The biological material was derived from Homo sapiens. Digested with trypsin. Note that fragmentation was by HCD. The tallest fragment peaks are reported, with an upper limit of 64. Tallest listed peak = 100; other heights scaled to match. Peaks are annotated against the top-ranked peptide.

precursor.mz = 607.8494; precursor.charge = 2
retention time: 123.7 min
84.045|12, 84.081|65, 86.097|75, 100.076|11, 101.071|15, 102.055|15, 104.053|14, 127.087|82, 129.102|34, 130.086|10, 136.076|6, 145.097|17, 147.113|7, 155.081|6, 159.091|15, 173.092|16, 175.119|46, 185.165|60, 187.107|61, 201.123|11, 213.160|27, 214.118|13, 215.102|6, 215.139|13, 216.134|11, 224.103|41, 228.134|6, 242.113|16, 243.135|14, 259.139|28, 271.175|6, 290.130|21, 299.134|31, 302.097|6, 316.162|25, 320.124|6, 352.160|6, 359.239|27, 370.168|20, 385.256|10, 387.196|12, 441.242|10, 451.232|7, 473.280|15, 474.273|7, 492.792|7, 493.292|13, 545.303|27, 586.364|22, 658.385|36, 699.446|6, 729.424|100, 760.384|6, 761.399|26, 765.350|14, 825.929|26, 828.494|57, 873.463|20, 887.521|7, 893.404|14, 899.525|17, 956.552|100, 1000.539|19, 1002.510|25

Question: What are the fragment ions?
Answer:
84.08	immonium K-NH3
86.10	immonium L/I
175.12	y1
228.13	int(GAV)
242.11	b2-NH3
259.14	b2
271.18	y2-NH3
299.13	b3-NH3
316.16	b3
359.24	y3
370.17	b4-NH3
387.20	b4
474.27	y4
545.30	y5
658.39	y6
729.42	y7
828.49	y8
899.53	y9
956.55	y10

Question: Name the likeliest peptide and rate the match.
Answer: [+43.0058]-SKGAVAIADAIR
Confidence: 99%
Competing matches: -

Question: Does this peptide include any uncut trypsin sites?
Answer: Total missed: 1 (after K2).

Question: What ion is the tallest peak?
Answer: That's y7 at m/z 729.424, in other words the last 7 residues (AIADAIR), charge 1+.